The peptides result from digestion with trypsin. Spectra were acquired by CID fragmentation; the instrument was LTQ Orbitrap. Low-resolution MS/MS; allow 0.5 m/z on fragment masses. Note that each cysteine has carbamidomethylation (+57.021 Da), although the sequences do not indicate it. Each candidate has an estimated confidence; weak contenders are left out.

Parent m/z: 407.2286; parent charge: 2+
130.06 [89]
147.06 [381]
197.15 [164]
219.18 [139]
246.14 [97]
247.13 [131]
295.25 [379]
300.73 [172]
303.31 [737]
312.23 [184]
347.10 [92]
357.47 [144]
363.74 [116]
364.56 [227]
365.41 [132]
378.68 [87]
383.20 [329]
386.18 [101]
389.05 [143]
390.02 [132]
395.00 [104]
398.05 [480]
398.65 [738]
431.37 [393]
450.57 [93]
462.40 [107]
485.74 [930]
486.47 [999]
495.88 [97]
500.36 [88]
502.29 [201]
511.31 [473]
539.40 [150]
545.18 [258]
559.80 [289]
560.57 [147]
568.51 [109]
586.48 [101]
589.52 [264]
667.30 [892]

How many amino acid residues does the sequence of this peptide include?
Number of residues: 8.

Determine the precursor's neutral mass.
812.443 Da, which is the difference m/z − 1.00728 multiplied by 2.

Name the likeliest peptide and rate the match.
[-17.0265]-QLSAQGVK
Estimated confidence: high
Alternatives: none close

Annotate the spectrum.
b7 = 667.30; precursor-H2O++ = 398.65; y3 = 303.31; b5 = 511.31; y4 = 431.37; y1 = 147.06; y6++ or b3-NH3 = 295.25; b4 = 383.20; y6 = 589.52; y5 = 502.29; b3 = 312.23; a2 = 197.15; b6 = 568.51; y2 = 246.14; y1-NH3 = 130.06